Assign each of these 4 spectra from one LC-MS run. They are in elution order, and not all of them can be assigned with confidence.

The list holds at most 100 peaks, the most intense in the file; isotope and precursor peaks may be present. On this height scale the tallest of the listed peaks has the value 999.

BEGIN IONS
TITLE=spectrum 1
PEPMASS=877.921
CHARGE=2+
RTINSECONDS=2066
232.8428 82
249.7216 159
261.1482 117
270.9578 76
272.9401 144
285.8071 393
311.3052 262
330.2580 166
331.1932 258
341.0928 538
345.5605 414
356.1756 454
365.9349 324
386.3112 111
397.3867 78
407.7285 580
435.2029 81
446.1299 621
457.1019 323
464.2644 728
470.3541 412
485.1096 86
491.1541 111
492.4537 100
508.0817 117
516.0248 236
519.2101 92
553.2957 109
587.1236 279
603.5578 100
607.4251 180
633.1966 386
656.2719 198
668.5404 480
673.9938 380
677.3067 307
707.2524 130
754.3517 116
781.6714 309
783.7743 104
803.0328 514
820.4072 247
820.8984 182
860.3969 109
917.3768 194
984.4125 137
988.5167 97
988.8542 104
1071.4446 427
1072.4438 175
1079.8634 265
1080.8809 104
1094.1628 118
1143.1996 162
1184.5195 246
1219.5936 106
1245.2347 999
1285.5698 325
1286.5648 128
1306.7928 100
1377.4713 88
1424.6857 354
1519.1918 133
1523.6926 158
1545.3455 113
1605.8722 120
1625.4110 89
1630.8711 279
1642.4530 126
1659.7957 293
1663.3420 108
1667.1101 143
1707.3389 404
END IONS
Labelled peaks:
y_5 519.21
b_6-H2O 553.30
y_6 656.27
y_16++ 820.41
y_9 984.41
y_10 1071.44
y_10 13C 1072.44
y_11 1184.52
b_12-NH3 1219.59
y_12 1285.57
y_12 13C 1286.56
b_15 1523.69
Top candidate: DGLALTLSNDVHGN(+0.98)DGR
Certainty: 0.75

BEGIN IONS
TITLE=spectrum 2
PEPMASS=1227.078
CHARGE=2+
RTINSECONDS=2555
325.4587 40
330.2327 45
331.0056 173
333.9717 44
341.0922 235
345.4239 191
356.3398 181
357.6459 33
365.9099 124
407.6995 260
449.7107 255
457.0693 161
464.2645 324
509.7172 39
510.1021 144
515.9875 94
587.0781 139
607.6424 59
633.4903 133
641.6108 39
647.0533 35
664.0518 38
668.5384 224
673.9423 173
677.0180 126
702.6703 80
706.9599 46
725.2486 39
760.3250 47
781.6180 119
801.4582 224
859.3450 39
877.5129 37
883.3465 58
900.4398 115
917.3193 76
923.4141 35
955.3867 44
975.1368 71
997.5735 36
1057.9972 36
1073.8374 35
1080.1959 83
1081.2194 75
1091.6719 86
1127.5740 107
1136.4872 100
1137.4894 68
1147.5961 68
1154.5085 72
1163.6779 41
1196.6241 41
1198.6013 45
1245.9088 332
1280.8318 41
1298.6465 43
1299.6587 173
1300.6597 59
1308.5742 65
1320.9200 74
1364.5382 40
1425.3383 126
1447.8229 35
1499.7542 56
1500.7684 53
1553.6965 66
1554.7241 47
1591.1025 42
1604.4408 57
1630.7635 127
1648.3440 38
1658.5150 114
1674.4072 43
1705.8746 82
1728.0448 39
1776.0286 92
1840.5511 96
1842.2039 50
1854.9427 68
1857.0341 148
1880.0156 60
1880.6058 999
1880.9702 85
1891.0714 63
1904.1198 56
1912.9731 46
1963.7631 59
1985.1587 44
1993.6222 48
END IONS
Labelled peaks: none
Top candidate: unidentified

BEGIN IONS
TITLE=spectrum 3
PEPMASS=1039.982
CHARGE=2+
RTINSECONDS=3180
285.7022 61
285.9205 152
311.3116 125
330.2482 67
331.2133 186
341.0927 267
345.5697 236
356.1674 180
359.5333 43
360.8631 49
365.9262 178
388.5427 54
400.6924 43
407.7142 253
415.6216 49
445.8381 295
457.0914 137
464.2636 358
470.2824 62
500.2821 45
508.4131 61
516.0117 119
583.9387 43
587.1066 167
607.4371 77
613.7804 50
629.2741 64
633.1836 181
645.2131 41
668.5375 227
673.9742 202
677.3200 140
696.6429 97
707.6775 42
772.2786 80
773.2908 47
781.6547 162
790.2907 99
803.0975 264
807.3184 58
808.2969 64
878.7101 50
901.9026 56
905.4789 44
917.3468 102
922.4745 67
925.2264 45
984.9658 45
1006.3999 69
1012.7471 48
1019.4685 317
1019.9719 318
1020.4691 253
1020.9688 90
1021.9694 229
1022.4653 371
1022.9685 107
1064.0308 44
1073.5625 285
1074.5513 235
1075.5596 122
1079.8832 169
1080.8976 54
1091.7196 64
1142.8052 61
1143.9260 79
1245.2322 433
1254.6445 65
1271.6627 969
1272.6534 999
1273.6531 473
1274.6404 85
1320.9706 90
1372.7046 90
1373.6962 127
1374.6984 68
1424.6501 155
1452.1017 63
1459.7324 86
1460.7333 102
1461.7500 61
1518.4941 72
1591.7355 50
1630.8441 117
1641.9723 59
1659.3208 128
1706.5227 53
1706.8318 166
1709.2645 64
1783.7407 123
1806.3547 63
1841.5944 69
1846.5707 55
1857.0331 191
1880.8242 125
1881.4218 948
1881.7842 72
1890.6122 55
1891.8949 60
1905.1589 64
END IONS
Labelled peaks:
b_7-H2O 790.29
b_7 808.30
y_8 905.48
b_9 1006.40
y_10 1073.56
y_12-NH3 1254.64
y_12 1271.66
y_13 1372.70
y_13 13C 1373.70
y_13 13C2 1374.70
y_14 1459.73
y_14 13C 1460.73
Top candidate: SLEEC[+58.0055]STPTPANMAESLIK
Certainty: 0.85

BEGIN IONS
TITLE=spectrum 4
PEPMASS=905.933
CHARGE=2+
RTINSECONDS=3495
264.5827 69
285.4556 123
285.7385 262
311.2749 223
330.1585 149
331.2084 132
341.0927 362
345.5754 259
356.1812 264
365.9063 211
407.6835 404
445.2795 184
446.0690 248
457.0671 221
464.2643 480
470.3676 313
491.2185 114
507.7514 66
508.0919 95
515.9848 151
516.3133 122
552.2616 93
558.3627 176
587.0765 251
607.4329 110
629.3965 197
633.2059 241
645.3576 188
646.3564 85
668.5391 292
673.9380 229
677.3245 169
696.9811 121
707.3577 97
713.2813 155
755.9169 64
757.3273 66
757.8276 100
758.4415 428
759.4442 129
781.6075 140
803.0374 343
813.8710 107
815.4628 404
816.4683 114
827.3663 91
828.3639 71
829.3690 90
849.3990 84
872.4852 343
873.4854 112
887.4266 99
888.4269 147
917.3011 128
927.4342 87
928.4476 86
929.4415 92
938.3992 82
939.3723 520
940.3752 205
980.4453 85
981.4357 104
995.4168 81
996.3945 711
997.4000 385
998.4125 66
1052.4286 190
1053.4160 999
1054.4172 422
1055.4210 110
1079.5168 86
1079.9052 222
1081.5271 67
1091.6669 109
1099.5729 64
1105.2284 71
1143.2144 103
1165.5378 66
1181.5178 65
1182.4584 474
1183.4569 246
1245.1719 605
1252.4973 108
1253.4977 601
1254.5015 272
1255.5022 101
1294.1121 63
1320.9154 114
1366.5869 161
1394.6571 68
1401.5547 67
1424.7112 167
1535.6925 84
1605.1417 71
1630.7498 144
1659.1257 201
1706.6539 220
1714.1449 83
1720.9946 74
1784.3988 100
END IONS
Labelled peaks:
b_4 445.28
y_4 552.26
b_5 558.36
b_6 629.40
y_5 713.28
y_13++ 757.33
y_13++ 13C 757.83
b_7 758.44
b_7 13C 759.44
y_14++ 813.87
b_8 815.46
b_8 13C 816.47
b_9 872.49
b_9 13C 873.49
y_7 939.37
y_7 13C 940.38
y_8 996.39
y_8 13C 997.40
y_9 1053.42
y_9 13C 1054.42
y_9 13C2 1055.42
y_10 1182.46
y_10 13C 1183.46
y_11 1253.50
y_11 13C 1254.50
y_11 13C2 1255.50
y_12 1366.59
b_14 1535.69
Top candidate: IALFIAEGGPEC[+58.0055]FQ[+0.9840]Q[+0.9840]K
Certainty: 0.90

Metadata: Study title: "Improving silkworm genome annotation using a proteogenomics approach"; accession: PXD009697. The sample derives from Bombyx mori. Proteogenomic reannotation of the silkworm genome using about 9.8 million mass spectra pooled from earlier proteomics analyses of many silkworm tissues (silk glands, gonads, head, brain, endocrine glands, hemolymph, fat body, embryo) of domestic silkworm and posterior silk gland of wild silkworm. Spectra were searched to find new genes, splice variants and corrected gene models. The enzyme used for digestion was trypsin. Data acquired on LTQ Orbitrap.